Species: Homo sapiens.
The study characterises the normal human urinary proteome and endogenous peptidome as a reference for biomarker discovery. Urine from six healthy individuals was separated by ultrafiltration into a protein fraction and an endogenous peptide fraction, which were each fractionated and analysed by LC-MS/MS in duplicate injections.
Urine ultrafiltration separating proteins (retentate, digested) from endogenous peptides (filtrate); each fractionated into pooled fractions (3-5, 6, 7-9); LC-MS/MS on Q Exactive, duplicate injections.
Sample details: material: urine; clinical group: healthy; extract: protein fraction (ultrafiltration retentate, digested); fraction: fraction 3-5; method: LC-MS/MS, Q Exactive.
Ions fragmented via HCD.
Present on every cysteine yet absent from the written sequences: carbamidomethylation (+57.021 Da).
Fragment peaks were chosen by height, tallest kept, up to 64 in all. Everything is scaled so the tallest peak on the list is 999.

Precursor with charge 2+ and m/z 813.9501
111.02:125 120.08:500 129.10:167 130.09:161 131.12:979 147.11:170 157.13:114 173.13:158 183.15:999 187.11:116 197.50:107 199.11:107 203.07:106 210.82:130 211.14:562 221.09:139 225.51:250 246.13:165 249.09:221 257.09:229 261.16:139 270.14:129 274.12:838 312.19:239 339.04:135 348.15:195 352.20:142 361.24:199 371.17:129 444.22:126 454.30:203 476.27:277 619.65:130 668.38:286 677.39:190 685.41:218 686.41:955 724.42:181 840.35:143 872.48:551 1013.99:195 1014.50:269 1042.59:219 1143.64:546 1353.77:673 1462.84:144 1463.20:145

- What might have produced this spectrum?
  1) ICPLTGLWPIN[Deamidated]TLK	99%

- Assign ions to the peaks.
    129.10 y1-H2O
  130.09 y1-NH3
  147.11 y1
  183.15 PL-CO internal
  211.14 PL internal
  246.13 a2
  274.12 b2
  312.19 PLT internal
  361.24 y3
  371.17 b3
  476.27 y4
  668.38 y12-H2O++
  677.39 y12++
  686.41 y6
  872.48 y7
  1042.59 y9
  1143.64 y10
  1353.77 y12

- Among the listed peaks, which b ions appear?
  b2 and b3.

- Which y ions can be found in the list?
  y1, y3, y4, y6, y7, y9, y10 and y12.

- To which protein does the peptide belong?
  Beta-2-glycoprotein 1 (APOH, P02749), residues 65 to 78.

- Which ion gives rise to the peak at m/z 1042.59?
  Peak at m/z 1042.59, assigned y9: the last 9 residues (GLWPINTLK), charge 1+.